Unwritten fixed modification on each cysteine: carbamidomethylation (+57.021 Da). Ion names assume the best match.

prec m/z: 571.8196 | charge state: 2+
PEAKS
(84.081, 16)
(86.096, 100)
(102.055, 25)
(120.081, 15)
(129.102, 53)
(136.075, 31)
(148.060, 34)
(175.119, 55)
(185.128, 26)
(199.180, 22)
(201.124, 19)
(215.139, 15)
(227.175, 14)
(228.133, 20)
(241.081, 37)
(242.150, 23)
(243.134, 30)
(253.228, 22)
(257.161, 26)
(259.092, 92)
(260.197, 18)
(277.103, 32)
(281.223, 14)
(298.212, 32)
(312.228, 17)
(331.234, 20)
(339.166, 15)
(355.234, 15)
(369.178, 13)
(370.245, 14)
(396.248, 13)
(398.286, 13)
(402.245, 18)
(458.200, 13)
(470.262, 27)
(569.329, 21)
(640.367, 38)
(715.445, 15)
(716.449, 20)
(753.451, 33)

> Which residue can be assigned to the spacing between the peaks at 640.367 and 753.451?
With a residue mass of 113.084, leucine or isoleucine (L/I) matches the gap of 113.084.

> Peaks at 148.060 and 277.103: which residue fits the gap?
Difference 129.043, in line with glutamate (E) (residue mass 129.043).

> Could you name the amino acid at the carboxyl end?
Glutamate, i.e. E.

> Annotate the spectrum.
148.060  y1 +E
277.103  y2 +E
228.133  b2 +(ac)-GK
470.262  b4 +EL
640.367  b6 +IG
753.451  b7 +I
259.092  y2-H2O
339.166  b3-H2O
84.081  imm(K-NH3)
86.096  imm(L/I)
102.055  imm(E)

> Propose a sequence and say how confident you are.
1) (ac)-GKELIGIIEE	99%

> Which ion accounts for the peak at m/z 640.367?
The signal at m/z 640.367 corresponds to b6, namely the first 6 residues (GKELIG), charge 1+.

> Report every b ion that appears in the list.
b2, b4, b6 and b7.

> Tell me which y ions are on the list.
y1 and y2.